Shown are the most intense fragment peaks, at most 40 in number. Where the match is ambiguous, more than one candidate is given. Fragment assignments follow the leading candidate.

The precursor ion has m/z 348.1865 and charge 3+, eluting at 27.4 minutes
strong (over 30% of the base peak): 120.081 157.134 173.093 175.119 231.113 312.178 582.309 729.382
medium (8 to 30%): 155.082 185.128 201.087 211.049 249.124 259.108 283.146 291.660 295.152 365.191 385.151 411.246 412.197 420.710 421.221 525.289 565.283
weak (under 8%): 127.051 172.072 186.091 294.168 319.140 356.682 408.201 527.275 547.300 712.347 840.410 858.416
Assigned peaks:
| m/z | ion |
|---|---|
| 120.081 | Imm-F |
| 157.134 | a2 |
| 172.072 | internal-GN |
| 173.093 | internal-AE-28 |
| 175.119 | y1 |
| 185.128 | b2 |
| 201.087 | internal-AE |
| 283.146 | y5-17^2 |
| 291.660 | y5^2 |
| 294.168 | y2-18 |
| 295.152 | y2-17 |
| 312.178 | y2 |
| 319.140 | internal-FGN |
| 356.682 | y6-17^2 |
| 365.191 | y6^2 |
| 408.201 | internal-GNVH |
| 411.246 | y3 |
| 420.710 | y7-18^2 |
| 525.289 | y4 |
| 565.283 | y5-17 |
| 582.309 | y5 |
| 712.347 | y6-17 |
| 729.382 | y6 |
| 840.410 | y7-18 |
| 858.416 | y7 |
Peptide call: LAEFGNVHR
Match confidence: very high, 99%
PTMs: none
Molecular formula: C46H71N15O13
Bond coverage: 7 of 8
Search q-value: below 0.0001

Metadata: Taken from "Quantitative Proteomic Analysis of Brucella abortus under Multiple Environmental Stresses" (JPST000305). The biological source of the sample is Brucella abortus. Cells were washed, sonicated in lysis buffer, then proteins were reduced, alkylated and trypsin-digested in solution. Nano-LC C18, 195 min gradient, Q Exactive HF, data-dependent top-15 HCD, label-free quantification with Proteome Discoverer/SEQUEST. The peptides result from digestion with trypsin.